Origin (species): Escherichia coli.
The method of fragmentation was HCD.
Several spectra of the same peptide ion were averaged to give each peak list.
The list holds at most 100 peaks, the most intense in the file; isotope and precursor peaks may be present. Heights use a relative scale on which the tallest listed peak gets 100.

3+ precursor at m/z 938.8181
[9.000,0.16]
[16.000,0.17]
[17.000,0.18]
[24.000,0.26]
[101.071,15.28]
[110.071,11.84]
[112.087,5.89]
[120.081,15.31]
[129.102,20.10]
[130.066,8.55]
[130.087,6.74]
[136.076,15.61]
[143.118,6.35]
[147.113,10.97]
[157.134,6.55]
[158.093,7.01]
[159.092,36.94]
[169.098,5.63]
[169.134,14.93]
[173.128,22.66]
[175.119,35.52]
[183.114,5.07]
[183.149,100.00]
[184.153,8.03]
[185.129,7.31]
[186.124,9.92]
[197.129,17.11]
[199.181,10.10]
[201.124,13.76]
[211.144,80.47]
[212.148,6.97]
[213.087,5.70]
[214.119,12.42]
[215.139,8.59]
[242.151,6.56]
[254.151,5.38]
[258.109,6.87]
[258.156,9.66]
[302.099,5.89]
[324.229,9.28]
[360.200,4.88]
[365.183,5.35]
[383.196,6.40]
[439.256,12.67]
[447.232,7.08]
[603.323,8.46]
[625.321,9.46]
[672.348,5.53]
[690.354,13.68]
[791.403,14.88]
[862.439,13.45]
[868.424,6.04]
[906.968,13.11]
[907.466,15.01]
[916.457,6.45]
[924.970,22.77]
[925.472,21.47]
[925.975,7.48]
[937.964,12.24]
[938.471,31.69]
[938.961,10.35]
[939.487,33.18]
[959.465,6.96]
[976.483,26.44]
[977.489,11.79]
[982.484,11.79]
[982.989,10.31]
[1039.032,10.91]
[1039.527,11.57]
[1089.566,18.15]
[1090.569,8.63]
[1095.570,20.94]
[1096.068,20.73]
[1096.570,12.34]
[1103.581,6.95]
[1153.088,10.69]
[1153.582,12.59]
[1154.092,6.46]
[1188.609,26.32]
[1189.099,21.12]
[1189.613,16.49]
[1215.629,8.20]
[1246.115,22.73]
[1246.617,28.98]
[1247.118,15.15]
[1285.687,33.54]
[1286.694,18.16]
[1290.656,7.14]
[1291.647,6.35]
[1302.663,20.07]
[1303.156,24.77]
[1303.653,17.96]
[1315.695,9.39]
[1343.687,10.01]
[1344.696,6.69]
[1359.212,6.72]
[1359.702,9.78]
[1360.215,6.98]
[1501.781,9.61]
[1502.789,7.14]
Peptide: PLIDADLLDLNQWPVINATSGVSGAGR with a sodium ion in place of a proton (+21.982 Da) (unlocalised)
Est. probability: 0.99
Protein: N-acetyl-gamma-glutamyl-phosphate reductase (argC, P11446)
Position in protein: 165-191
Assigned peaks:
ion	m/z
y1	175.12
y4	360.20
y5	447.23
y7	603.32
y8	690.35
y9	791.40
y10	862.44
y11	976.48
y12	1089.57
y14	1285.69
y19++	982.48
y20++	1039.03
y21++	1095.57
y22++	1153.09
y24++	1246.12
y25++	1302.66
y26++	1359.21
b2	211.14
b3	324.23
b4	439.26
b6	625.32
b11	1215.63
b12	1343.69
y1-NH3	158.09
y8-H2O	672.35
y11-NH3	959.47
a2	183.15
a12	1315.70
PV-CO internal	169.13
PV internal	197.13
DAD internal	302.10
immonium Q	101.07
immonium R-NH3	112.09
immonium W	159.09
a2 iso1	184.15
b2 iso1	212.15
y11 iso1	977.49
y19++ iso1	982.99
y20++ iso1	1039.53
y12 iso1	1090.57
y21++ iso1	1096.07
y21++ iso2	1096.57
y22++ iso1	1153.58
y22++ iso2	1154.09
y24++ iso1	1246.62
y24++ iso2	1247.12
y14 iso1	1286.69
y25++ iso1	1303.16
y25++ iso2	1303.65
b12 iso1	1344.70
y26++ iso1	1359.70
y26++ iso2	1360.22